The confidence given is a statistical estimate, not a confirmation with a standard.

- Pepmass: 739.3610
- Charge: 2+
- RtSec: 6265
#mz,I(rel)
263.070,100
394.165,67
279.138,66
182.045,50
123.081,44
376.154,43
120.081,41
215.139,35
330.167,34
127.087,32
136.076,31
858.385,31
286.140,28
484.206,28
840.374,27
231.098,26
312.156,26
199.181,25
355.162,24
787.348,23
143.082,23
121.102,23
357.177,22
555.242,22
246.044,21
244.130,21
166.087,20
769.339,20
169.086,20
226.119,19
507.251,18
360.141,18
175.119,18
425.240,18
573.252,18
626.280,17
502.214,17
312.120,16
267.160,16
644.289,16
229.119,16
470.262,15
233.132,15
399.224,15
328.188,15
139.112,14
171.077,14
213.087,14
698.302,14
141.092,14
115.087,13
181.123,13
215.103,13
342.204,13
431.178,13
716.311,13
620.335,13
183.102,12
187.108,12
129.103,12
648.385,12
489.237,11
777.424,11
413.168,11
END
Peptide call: AATEEAAE[Methyl]ALIDM[Oxidation]L
Confidence: probable
Monoisotopic mass: 1476.7018 Da
Error: +3.8 ppm
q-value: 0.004
Observed mass: 1476.707 Da
Order taken from the database: M13-L14
Ion assignments: 279.138 y2 | 394.165 y3 | 507.251 y4 | 620.335 y5 | 143.082 b2 | 244.130 b3 | 502.214 b5 | 573.252 b6 | 644.289 b7 | 787.348 b8 | 858.385 b9 | 215.139 y2-CH4SO | 330.167 y3-CH4SO | 376.154 y3-H2O | 489.237 y4-H2O | 226.119 b3-H2O | 355.162 b4-H2O | 484.206 b5-H2O | 555.242 b6-H2O | 626.280 b7-H2O | 769.339 b8-H2O | 840.374 b9-H2O | 115.087 a2 | 286.140 internal AAE[Methyl] | 328.188 internal E[Methyl]AL | 342.204 internal LID | 357.177 internal AAE[Methyl]A | 360.141 internal TEE | 399.224 internal AE[Methyl]AL | 431.178 internal ATEE

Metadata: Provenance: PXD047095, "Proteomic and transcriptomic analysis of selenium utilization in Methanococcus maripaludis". Sample organism: Methanococcus maripaludis. Sample details: strain: JJ (DSM 2067); genome: CP026606; material: cells; medium: McSe medium. Enzymatic digestion was performed using trypsin. These are HCD spectra acquired on Q Exactive.